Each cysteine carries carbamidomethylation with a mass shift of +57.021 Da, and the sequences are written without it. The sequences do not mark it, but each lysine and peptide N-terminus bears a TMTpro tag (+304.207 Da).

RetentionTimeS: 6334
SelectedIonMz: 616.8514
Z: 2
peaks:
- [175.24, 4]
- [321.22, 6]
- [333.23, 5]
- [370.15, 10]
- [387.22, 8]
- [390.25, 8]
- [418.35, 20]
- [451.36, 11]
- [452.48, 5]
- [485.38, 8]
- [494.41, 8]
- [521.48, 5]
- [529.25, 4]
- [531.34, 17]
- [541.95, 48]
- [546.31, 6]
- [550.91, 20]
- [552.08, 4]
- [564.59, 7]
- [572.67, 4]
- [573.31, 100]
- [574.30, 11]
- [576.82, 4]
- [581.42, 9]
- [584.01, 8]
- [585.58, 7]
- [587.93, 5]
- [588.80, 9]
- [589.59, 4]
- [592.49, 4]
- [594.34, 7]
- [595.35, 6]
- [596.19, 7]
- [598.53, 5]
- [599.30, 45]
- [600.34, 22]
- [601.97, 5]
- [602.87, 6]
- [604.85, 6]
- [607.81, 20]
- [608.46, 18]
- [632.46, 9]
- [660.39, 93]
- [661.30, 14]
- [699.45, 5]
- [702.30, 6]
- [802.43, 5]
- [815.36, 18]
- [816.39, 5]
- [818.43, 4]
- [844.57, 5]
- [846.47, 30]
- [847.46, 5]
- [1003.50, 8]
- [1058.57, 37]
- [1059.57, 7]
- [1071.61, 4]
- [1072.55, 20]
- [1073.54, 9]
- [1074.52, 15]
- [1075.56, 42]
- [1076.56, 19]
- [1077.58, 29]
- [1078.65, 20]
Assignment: LLEWPDR 0.98
Precursor error: -0.3 ppm; Explained intensity: 45%; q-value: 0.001; Species: Homo sapiens; Measured neutral mass: 1231.688 Da; Stretches of unproven order: P5-D6
What each peak is: 175.24 is y1, 370.15 is y3-NH3, 387.22 is y3, 390.25 is a1, 418.35 is b1, 531.34 is b2, 573.31 is y4, 574.30 is y4 iso1, 607.81 is precursor-H2O++, 632.46 is a3, 660.39 is b3, 661.30 is b3 iso1, 702.30 is y5, 815.36 is y6, 816.39 is y6 iso1, 846.47 is b4, 847.46 is b4 iso1, 1058.57 is b6, 1059.57 is b6 iso1

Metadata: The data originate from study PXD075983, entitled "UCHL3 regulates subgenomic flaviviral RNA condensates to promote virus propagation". Organism: Homo sapiens. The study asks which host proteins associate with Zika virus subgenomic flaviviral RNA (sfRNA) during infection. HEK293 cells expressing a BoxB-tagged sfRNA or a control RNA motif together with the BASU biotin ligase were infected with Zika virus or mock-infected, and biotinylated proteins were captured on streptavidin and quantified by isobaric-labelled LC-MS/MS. Sample conditions: strain: HEK293; material: streptavidin pulldown of cell lysate; extract: biotinylated proteins (BASU proximity labelling, streptavidin enrichment); mixed conditions: ZIKV sfRNA-BoxB or control RNA motif, Zika virus or mock infection. The protein sample was treated with trypsin for digestion. The instrument in this experiment was Q Exactive HF; ions were fragmented by CID. Fragment tolerance: 0.5 m/z.